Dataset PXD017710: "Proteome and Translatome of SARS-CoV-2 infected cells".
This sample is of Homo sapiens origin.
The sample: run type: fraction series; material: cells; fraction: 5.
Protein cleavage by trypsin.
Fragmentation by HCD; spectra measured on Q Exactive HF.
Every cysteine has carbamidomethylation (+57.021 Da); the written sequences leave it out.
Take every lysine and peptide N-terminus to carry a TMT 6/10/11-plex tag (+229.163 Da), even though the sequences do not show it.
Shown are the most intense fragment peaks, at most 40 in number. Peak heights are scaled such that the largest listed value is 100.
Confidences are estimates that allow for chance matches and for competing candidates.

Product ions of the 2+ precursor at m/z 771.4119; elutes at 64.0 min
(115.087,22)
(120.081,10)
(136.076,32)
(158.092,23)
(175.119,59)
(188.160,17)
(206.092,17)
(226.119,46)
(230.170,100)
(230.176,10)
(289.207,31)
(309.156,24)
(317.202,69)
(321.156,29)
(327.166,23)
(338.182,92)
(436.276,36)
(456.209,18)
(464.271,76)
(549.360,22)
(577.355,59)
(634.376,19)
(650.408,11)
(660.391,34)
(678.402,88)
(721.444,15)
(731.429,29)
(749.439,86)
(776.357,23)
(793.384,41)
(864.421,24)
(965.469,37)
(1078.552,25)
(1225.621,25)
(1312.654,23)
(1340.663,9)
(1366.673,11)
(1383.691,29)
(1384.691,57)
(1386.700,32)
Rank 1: SFLTAPQTEYR
Match probability: 99%
Chemical formula: C67[13C]4H109N16[15N]O21
Precursor mass error: +0.3 ppm
Matched intensity: 83%
Backbone bonds with an ion: 7 of 10
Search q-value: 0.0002
Protein's organism: Homo sapiens
Residues whose order the peaks leave open: P6-E9
Explained peaks: y1 175.119, y2 338.182, y6 793.384, y7 864.421, y8 965.469, y9 1078.552, y10 1225.621, b1 317.202, b2 464.271, b3 577.355, b4 678.402, b5 749.439, y1-NH3 158.092, y2-NH3 321.156, y6-NH3 776.357, b4-H2O 660.391, b5-H2O 731.429, a1 289.207, a2 436.276, a3 549.360, a4 650.408, a5 721.444, int. PQ 226.119, int. PQT-H2O 309.156, int. PQT 327.166, int. PQTE 456.209, imm(F) 120.081, imm(Y) 136.076, whole tag 230.170